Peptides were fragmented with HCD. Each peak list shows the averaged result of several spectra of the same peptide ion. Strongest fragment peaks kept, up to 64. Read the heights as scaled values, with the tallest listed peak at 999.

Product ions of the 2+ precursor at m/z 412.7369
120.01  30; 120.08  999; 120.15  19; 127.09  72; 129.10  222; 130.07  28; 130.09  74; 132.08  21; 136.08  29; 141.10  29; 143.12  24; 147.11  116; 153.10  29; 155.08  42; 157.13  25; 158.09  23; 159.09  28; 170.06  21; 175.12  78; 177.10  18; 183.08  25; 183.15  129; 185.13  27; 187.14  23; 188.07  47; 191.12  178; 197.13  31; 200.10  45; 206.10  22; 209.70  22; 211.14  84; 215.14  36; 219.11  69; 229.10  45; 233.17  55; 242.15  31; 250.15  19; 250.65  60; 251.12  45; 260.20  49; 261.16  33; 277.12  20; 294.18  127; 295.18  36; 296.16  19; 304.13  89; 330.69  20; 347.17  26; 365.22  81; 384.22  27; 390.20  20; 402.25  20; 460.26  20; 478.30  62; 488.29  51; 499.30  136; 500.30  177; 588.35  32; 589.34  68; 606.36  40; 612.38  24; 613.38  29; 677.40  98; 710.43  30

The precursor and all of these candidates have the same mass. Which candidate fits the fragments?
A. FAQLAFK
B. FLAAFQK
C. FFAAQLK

Option A, FAQLAFK.

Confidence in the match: confident, 99%
Matched peaks:
- 120.08: immonium F
- 129.10: y1-H2O
- 130.09: y1-NH3
- 147.11: y1
- 157.13: internal LA-CO
- 185.13: internal LA
- 191.12: a2
- 200.10: internal AQ
- 219.11: b2
- 242.15: internal QL
- 294.18: y2
- 330.69: y6-NH3 2+
- 347.17: b3
- 365.22: y3
- 384.22: internal AQLA
- 460.26: b4
- 478.30: y4
- 589.34: y5-NH3
- 606.36: y5
- 677.40: y6